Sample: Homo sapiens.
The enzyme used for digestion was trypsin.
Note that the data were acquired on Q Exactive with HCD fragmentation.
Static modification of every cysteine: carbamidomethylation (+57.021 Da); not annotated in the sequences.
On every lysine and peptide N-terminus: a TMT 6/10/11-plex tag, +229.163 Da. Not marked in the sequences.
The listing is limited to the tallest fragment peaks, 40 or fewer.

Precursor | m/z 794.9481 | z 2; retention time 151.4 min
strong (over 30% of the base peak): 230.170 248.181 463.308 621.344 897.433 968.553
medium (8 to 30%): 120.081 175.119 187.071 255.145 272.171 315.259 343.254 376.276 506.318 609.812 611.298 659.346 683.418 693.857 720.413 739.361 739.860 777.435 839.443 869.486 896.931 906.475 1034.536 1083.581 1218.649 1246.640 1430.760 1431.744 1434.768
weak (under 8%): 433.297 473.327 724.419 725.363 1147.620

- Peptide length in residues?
  It has 12 residues.

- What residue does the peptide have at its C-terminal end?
  Arginine, written R.

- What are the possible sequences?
  IYDVGEQIAVPR (99%)

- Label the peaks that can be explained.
  y1+ 175.119
internal GE 187.071
intact tag 230.170
y2-NH3+ 255.145
y2+ 272.171
a1+ 315.259
b1+ 343.254
b2+ 506.318
b3+ 621.344
y6+ 683.418
b4+ 720.413
b5+ 777.435
y8+ 869.486
b6+ 906.475
y9+ 968.553
b7+ 1034.536
y10+ 1083.581
b8+ 1147.620
b9+ 1218.649
y11+ 1246.640

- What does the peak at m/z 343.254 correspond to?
  The peak at m/z 343.254 comes from b1+, that is, the first residue (I), charge 1+.

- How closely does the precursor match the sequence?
  Calculated m/z 794.9484 implies an error of -0.4 ppm.

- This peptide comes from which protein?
  Cytoplasmic dynein 1 intermediate chain 2 (DYNC1I2, Q13409), residues 596 to 607.

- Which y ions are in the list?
  y1, y2, y6, y8, y9, y10 and y11.